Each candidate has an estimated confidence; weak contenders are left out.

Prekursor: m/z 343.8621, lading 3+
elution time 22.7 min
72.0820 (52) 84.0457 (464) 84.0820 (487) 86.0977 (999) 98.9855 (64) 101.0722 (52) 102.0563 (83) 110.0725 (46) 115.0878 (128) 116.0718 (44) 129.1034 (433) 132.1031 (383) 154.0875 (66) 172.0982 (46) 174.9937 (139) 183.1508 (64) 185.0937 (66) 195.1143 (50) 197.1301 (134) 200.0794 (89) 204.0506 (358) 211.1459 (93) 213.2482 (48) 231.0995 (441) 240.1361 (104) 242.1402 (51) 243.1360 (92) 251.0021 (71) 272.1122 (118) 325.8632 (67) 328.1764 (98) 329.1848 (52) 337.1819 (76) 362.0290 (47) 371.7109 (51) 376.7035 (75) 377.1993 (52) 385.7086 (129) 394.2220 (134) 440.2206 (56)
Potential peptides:
1) KEAEKSPQL (secure, 99%)
Modified residues: none | Chemical formula: C44H76N12O16 | Theoretical neutral mass: 1028.5502 Da | Backbone bonds with an ion: 4 of 8 | Observed mass: 1028.564 Da
What each peak is:
* 84.0457 = Imm-E-H2O
* 84.0820 = Imm-K-NH3
* 86.0977 = Imm-L/I
* 101.0722 = Imm-Q
* 102.0563 = Imm-E
* 132.1031 = y1
* 240.1361 = b2-H2O
* 243.1360 = y2-NH3
* 328.1764 = b6-H2O++
* 329.1848 = b3
* 337.1819 = b6++
* 376.7035 = b7-H2O++
* 377.1993 = b7-NH3++
* 385.7086 = b7++
* 440.2206 = b4-H2O

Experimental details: Source organism: Homo sapiens. The sample: strain: HAP1; material: cultured cells; extract: HLA class I immunopeptides (W6/32 immunoprecipitation). The samples were not digested with a protease. Recorded with HCD fragmentation (instrument: Q Exactive HF).